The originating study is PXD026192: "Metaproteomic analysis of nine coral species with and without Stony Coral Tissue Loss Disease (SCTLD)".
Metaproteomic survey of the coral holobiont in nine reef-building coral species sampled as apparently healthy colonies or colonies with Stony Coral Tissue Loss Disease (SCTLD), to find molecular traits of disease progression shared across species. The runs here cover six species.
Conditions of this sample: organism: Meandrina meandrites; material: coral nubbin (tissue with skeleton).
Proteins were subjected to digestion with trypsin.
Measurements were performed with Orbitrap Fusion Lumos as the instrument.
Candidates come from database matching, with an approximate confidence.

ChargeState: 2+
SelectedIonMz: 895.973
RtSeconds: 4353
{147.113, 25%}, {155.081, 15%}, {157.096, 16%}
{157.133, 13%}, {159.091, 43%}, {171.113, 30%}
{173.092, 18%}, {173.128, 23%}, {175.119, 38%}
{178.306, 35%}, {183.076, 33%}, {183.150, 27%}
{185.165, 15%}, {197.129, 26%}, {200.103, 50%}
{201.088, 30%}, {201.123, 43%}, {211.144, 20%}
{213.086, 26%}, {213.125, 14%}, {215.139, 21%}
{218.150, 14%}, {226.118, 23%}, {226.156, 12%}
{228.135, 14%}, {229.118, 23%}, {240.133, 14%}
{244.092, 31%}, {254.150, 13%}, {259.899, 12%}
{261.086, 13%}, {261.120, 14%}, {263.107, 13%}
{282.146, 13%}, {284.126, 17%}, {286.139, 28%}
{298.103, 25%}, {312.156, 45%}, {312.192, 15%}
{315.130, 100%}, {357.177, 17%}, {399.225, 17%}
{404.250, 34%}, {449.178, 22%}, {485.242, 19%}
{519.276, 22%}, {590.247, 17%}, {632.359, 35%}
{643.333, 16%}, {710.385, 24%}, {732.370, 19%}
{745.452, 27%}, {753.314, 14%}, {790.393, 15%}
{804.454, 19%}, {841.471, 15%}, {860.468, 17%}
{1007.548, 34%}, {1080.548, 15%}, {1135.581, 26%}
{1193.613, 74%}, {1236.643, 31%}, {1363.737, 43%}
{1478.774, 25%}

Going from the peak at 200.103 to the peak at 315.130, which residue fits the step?
The interval measures 115.027 and matches aspartate (D), residue mass 115.027.

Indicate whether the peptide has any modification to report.
Modifications to report: none.

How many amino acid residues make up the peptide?
Residue count: 16.

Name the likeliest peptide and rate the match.
AQDIGIWFDILDSVAK (very strong, 99%)

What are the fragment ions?
mz,ion
147.113,y1
159.091,W immonium
171.113,internal-IG
183.076,b2-NH3
200.103,b2
201.123,y2-NH3
218.150,y2
229.118,internal-DI
244.092,internal-QD
286.139,internal-DIG
298.103,b3-NH3
315.130,b3
357.177,internal-QDI
399.225,internal-DIGI
404.250,y4
449.178,internal-WFD
485.242,b5
519.276,y5
632.359,y6
745.452,y7
860.468,y8
1007.548,y9
1193.613,y10
1363.737,y12

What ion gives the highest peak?
The ion b3 accounts for m/z 315.130: the first 3 residues (AQD), charge 1+.

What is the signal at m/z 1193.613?
m/z 1193.613 is identified as y10, representing the last 10 residues (WFDILDSVAK), charge 1+.

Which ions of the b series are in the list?
b2, b3 and b5.